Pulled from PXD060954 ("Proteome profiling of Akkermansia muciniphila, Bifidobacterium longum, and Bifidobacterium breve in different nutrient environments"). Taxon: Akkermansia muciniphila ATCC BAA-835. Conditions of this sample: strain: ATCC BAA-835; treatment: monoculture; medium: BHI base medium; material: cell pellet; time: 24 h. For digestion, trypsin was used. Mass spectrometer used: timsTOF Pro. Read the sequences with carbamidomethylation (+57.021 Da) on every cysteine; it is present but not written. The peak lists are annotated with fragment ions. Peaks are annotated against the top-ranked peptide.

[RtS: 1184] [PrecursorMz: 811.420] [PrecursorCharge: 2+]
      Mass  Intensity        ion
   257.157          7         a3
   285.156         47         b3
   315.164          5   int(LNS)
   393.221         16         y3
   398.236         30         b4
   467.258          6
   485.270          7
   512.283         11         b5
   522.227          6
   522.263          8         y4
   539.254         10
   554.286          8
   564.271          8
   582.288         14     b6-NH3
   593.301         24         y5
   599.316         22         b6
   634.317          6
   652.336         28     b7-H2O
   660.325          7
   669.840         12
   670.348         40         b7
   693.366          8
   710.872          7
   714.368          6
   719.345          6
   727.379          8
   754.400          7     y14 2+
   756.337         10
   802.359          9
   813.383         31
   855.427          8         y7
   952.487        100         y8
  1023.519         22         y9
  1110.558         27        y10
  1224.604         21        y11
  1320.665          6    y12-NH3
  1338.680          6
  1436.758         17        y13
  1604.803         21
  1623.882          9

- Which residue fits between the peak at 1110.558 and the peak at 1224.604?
  Gap: 114.046 | Match: asparagine (N) | Residue mass: 114.043

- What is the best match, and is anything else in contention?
  NAVLNSAPYVAEFAR
Reliability: 99%

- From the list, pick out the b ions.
  b3, b4, b5, b6 and b7.

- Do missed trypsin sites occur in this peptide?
  None.

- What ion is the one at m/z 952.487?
  At m/z 952.487: y8, corresponding to the last 8 residues (PYVAEFAR), charge 1+.

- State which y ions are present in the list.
  y3, y4, y5, y7, y8, y9, y10, y11, y13 and y14.